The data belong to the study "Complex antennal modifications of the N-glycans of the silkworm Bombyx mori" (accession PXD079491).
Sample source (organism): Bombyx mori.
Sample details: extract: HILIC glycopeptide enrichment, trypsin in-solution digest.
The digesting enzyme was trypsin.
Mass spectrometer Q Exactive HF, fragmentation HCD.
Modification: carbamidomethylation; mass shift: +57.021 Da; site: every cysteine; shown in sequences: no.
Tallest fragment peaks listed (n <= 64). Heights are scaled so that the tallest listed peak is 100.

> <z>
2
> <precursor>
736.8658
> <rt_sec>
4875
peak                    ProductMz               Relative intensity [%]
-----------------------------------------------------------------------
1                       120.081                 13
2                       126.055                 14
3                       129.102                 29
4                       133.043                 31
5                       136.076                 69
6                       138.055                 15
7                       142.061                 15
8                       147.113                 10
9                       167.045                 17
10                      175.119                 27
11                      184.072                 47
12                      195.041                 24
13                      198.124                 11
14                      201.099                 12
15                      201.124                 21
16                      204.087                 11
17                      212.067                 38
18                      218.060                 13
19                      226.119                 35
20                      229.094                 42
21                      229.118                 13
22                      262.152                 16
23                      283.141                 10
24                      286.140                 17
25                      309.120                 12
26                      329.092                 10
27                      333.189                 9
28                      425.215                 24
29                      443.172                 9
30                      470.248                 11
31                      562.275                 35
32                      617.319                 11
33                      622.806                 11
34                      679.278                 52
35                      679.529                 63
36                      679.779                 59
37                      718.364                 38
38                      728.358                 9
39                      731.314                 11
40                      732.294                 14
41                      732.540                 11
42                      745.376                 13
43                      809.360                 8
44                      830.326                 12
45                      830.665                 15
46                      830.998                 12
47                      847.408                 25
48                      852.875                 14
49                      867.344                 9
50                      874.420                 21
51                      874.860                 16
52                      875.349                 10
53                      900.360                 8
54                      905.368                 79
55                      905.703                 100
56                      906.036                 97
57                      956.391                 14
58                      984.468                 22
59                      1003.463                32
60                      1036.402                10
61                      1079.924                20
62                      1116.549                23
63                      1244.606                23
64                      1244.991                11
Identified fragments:
mz,ion
120.081,immonium F
175.119,y(1)
201.124,a(2)
229.118,b(2)
286.140,b(3)
333.189,y(3)
470.248,y(4)
617.319,y(5)
622.806,y(11)^2
745.376,y(6)
874.420,y(7)
1116.549,y(9)
1244.606,y(11)
Interpretation: VEGALEEQFHTGR [99%]
Mods: none
Theoretical neutral mass: 1471.7056 Da
Backbone bonds with an ion: 9 of 12
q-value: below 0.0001
Neutral mass: 1471.717 Da
Residues whose order the peaks leave open: V1-E2, L5-E6, T11-G12